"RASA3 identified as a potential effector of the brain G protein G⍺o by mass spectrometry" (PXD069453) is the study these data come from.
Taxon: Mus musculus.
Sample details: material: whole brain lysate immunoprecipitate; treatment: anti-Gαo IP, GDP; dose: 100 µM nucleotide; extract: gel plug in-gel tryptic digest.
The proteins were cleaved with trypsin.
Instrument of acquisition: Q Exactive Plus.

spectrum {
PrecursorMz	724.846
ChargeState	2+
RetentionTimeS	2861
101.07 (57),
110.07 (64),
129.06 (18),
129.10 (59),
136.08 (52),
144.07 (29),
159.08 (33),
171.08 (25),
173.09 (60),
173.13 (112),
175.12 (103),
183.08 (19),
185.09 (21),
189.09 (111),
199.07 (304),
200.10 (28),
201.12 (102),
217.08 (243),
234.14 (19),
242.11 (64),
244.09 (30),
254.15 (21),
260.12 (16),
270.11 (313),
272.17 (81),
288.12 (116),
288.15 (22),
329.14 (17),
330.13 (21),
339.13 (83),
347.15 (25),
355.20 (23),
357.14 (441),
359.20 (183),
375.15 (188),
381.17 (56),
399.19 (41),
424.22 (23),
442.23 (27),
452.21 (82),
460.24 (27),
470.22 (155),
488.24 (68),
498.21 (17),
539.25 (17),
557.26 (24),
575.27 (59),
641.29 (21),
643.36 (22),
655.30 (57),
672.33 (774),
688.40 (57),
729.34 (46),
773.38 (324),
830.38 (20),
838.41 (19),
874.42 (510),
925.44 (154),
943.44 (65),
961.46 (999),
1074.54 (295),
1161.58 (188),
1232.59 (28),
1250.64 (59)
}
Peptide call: DTASLSTTPSESPR
Confidence: 99%
Modified residues: none | Chemical formula: C58H97N17O26 | Matched intensity: 82% | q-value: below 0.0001 | Organism: Mus musculus | Observed mass: 1447.677 Da | Residues whose order the peaks leave open: D1-T2
Peaks accounted for: AS internal 159.08; TA internal 173.09; SL-CO internal 173.13; y1 175.12; PS internal 185.09; a2 189.09; b2-H2O 199.07; SL internal 201.12; b2 217.08; a3 260.12; b3-H2O 270.11; y2 272.17; b3 288.12; a4 347.15; b4-H2O 357.14; y3 359.20; b4 375.15; a5 460.24; b5-H2O 470.22; b5 488.24; b6-H2O 557.26; b6 575.27; y6-NH3 655.30; y6 672.33; y7 773.38; b9 874.42; b10-H2O 943.44; b10 961.46; y10 1074.54; y11 1161.58; y12 1232.59